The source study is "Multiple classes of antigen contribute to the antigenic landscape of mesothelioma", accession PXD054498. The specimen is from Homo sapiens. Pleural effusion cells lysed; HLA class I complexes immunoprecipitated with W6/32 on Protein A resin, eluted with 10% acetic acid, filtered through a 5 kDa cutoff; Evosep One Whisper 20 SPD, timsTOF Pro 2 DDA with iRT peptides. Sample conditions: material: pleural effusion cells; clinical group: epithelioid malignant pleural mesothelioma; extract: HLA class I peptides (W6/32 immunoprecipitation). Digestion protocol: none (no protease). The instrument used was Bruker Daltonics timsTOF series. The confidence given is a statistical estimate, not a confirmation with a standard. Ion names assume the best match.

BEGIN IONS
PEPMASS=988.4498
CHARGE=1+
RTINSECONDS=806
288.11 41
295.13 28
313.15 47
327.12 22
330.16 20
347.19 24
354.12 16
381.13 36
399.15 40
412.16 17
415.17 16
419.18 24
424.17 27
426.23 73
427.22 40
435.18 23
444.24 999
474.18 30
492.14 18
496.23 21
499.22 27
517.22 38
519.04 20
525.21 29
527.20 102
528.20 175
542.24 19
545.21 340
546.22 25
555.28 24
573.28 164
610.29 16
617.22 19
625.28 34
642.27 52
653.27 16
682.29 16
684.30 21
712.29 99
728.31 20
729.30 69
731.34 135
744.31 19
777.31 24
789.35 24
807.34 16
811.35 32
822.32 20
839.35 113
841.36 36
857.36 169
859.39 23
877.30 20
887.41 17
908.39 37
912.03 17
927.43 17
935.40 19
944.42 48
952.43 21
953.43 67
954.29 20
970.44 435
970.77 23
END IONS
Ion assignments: 347.19 y3 +SQL, 444.24 y4 +P, 573.28 y5 +E, 731.34 y7 +SA, 545.21 b5, 642.27 b6 +P, 729.30 b7 +S, 857.36 b8 +Q, 426.23 y4-H2O, 427.22 y4-NH3, 555.28 y5-H2O, 399.15 b4-NH3, 527.20 b5-H2O, 839.35 b8-H2O, 517.22 a5, 970.44 prec-H2O, 288.11 internal-ESA, 295.13 internal-PSQ-H2O, 313.15 internal-PSQ, 546.22 b5 isotope
Match: QESAEPSQL (prob. 0.98)
Modifications: none
Cleavages seen: 6 of 8
Source protein: General transcription factor II-I (GTF2I, P78347)
Residues: 965-973